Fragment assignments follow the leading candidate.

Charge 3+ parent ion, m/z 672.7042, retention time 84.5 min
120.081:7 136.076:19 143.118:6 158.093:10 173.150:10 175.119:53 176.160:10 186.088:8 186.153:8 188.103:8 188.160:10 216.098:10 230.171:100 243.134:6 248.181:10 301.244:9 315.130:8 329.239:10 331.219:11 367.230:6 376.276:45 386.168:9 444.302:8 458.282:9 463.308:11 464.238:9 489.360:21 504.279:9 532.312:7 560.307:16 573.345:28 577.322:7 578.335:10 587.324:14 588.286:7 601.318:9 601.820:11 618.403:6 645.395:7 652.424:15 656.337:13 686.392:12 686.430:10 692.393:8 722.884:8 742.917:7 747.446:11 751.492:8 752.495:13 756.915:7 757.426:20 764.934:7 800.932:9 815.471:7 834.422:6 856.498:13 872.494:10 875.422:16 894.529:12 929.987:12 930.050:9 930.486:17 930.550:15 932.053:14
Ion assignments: 175.12 = y1, 504.28 = y4, 875.42 = y8, 601.32 = y11++, 331.22 = b1, 444.30 = b2, 573.35 = b3, 686.43 = b4, 815.47 = b5, 872.49 = b6, 692.39 = b11++, 756.92 = b12++, 158.09 = y1-NH3, 315.13 = ANE internal, 230.17 = tag ion, 601.82 = y11++ iso1
What it could be: {"[TMT6plex]-TIEIEGLRGANESLER": "99%"}
PTMs: a TMT 6/10/11-plex tag on the N-terminus
Error: +2.8 ppm
Bond coverage: 10 of 15
Source protein: Alpha-internexin (Ina, P46660)
Precursor neutral mass: 2015.091 Da
Residues whose order the peaks leave open: L7-R8, G9-N11, S13-E15

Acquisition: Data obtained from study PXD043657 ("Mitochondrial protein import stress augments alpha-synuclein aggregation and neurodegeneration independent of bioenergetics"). The sample analysed here came from Mus musculus. Recorded for this sample: material: spinal cord, Triton X-100 insoluble fraction; extract: 0.5% Triton X-100 insoluble fraction. Enzymatic digestion was performed using trypsin. The instrument in this experiment was Orbitrap Fusion Lumos.